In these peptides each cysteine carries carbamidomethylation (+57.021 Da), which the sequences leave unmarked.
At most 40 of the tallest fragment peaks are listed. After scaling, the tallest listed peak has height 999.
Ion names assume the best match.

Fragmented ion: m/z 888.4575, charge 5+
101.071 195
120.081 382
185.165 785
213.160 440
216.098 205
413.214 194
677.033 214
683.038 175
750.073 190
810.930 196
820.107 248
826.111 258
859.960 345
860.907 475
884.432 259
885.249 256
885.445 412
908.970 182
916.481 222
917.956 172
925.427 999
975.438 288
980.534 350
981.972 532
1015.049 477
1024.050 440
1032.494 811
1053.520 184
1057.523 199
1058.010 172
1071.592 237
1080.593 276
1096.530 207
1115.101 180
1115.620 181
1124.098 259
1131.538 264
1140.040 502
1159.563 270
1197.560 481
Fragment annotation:
y3 413.214
y15^2 860.907
y16^2 925.427
y17^2 981.972
y18^2 1032.494
y19^2 1096.530
y20^2 1140.040
b2 213.160
b16^2 859.960
b18^2 980.534
b19^2 1024.050
b19^3 683.038
b20^2 1080.593
b23^3 826.111
b19-18^2 1015.049
b20-18^2 1071.592
b21-18^2 1115.101
a2 185.165
int. SQ 216.098
immonium Q 101.071
Peptide: LVSQGLEALRSEHQAVLQSLSQTIECLQQGGHEEGLVHEK
Certainty: probable, 90%
Mods: only the fixed ones
Error: +3.7 ppm
Share of listed intensity explained: 62%
Bond coverage: 11 of 39
Source protein: Kinesin light chain 4 (KLC4, Q9NSK0)
Observed mass: 4437.251 Da

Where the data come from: Sample source (organism): Homo sapiens. Experimental condition: extract: whole proteome; method: triplex SILAC (light/medium/heavy), basic reversed-phase fractionation, Q Exactive; silac mix: light DMSO, medium lenalidomide 1 uM, heavy lenalidomide 10 uM; fraction: 06. Digestion enzyme: trypsin. Fragmentation technique: HCD.